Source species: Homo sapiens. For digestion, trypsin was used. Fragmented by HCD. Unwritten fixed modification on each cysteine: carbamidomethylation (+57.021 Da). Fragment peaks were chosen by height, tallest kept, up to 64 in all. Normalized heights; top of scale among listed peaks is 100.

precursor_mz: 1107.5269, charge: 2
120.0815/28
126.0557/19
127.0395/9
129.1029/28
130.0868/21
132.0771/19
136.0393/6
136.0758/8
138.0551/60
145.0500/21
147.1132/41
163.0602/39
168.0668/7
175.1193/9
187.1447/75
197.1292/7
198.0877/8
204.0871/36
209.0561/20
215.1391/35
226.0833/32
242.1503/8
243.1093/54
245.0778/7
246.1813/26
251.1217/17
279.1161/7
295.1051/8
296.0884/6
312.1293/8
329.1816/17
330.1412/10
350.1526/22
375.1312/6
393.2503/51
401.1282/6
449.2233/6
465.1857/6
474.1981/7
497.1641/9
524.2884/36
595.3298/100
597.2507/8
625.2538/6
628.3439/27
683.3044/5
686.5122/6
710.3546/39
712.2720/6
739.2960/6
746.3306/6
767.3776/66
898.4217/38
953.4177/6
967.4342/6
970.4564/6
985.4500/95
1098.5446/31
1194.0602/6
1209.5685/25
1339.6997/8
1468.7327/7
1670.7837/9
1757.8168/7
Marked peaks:
imm(F) 120.0815
y1-H2O 129.1029
y1-NH3 130.0868
y1 147.1132
a2 187.1447
b2-H2O 197.1292
b2 215.1391
internal LQ 242.1503
internal NQ 243.1093
internal DE 245.0778
y2 246.1813
internal MF-CO 251.1217
internal MF 279.1161
internal NQS-H2O 312.1293
b3 329.1816
internal NQS 330.1412
internal AMF 350.1526
internal MGN[+0.9840]A 375.1312
y3 393.2503
internal AMFV 449.2233
y4 524.2884
y5 595.3298
y6 710.3546
b7 746.3306
y7 767.3776
y8 898.4217
y9-H2O 967.4342
b9-H2O 970.4564
y9 985.4500
y10 1098.5446
y11-NH3 1209.5685
y13 1468.7327
y15 1670.7837
y16 1757.8168
Assignment: TLNQSSDELQLSMGN[+0.9840]AMFVK, very strong, 99%
Modified residues: deamidation on N15; Molecular formula: C93H152N24O34S2; Monoisotopic mass: 2213.0344 Da; Share of listed intensity explained: 69%; Cleavages seen: 15 of 19